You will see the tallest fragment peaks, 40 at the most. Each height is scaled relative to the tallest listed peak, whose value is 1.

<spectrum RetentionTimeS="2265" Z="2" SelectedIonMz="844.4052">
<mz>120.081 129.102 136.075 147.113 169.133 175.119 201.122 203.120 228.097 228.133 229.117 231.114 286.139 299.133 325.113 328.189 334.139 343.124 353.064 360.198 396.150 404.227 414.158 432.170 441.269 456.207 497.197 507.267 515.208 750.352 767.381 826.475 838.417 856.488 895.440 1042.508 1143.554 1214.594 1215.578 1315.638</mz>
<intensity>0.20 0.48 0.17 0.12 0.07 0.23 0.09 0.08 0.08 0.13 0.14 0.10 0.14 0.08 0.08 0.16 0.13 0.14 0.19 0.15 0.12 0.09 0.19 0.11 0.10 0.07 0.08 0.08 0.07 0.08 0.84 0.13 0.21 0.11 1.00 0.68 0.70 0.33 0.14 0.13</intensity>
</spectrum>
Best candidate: IDGSTATFGAPYFGQR
Reliability: 99%
Runners-up: none found
Mods: none
Precursor mass error: -2.6 ppm
Backbone bonds with an ion: 12 of 15
Observed mass: 1686.796 Da
Stretches of unproven order: I1-D2, P11-Y12, G14-Q15
Peak assignments: imm F (120.081), imm Y (136.075), y1 (175.119), a2 (201.122), b2 (229.117), b3 (286.139), y3 (360.198), b5-H2O (456.207), y4 (507.267), y6-NH3 (750.352), y6 (767.381), y7 (838.417), y8 (895.440), y9 (1042.508), y10 (1143.554), y11 (1214.594), y12 (1315.638)

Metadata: This sample is of Prorocentrum donghaiense origin. Conditions of this sample: material: cells (field phytoplankton); setting: coastal sea, dinoflagellate bloom area; extract: tryptic peptides, high-pH reversed-phase fraction. Enzymatic digestion was performed using trypsin. Instrument = Q Exactive HF; fragmentation = HCD.